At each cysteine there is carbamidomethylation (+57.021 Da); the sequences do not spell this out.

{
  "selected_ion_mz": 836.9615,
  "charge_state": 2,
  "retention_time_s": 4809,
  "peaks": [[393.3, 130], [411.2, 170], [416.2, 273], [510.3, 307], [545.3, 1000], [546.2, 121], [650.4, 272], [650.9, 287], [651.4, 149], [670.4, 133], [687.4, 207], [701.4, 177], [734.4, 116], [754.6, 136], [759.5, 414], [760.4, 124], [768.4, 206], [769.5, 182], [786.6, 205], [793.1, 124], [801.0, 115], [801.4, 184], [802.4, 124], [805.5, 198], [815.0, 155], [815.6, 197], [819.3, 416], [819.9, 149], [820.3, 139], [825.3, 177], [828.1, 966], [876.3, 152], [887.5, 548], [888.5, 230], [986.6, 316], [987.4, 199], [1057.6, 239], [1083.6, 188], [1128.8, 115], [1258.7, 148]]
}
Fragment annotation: 416.2 y3 | 545.3 y4 | 759.5 y6 | 887.5 y7 | 986.6 y8 | 1057.6 y9 | 1258.7 y11 | 687.4 b7 | 786.6 b8 | 670.4 b7-NH3 | 768.4 b8-H2O | 828.1 parent-H2O(2+) | 546.2 y4 13C | 760.4 y6 13C | 888.5 y7 13C | 987.4 y8 13C
Call: VLTTSNAVQTIELQR
Reliability: 99%
Lower-ranked matches: nothing close
Molecular formula: C71H125N21O25 | Bond coverage: 7 of 14 | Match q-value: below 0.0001 | From protein: Transcription elongation factor SPT5 (AB1Y20_018101, A0AB34JMG0) | Protein positions: 604-618

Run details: Source organism: Prymnesium parvum. Conditions of this sample: strain: 12B1; material: lyophilized cell pellet; extract: tryptic peptides (urea/SDS lysate). Protease: trypsin. Acquisition details: instrument Orbitrap Fusion, fragmentation CID. Fragment m/z values are accurate only to about 0.5.